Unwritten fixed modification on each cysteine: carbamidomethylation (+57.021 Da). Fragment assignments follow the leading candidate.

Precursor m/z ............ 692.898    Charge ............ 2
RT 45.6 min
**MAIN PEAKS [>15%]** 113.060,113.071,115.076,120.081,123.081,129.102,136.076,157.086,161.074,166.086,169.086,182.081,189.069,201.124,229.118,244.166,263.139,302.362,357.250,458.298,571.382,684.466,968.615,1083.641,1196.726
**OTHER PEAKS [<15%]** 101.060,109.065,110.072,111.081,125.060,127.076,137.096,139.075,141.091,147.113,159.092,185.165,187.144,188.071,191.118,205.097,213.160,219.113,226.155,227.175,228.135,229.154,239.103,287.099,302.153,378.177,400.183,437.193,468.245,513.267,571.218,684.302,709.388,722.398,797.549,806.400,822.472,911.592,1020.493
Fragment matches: [(147.113, "y1 +K"), (244.166, "y2 +P"), (357.250, "y3 +L"), (458.298, "y4 +T"), (571.382, "y5 +I"), (684.466, "y6 +L"), (797.549, "y7 +L"), (911.592, "y8 +N"), (968.615, "y9 +G"), (1083.641, "y10 +D"), (1196.726, "y11 +I"), (189.069, "b2 +GM"), (302.153, "b3 +I"), (129.102, "y1-H2O"), (226.155, "y2-H2O"), (571.218, "b6-NH3"), (684.302, "b7-NH3"), (161.074, "a2"), (201.124, "int ID-CO"), (227.175, "int LL"), (228.135, "int NL"), (229.118, "int ID"), (287.099, "int DGN"), (400.183, "int IDGN")]
Proposed peptide: GMIDGNLLITLPK (0.99)
Modifications: none
Elemental formula: C62H109N15O18S
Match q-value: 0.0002
Neutral mass: 1383.781 Da
Order not fixed by the main ion series: G1-M2

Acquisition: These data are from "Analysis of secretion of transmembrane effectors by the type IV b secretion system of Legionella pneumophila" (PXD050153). Sample species: Legionella pneumophila. Proteolysis: trypsin. Setup: Q Exactive, HCD.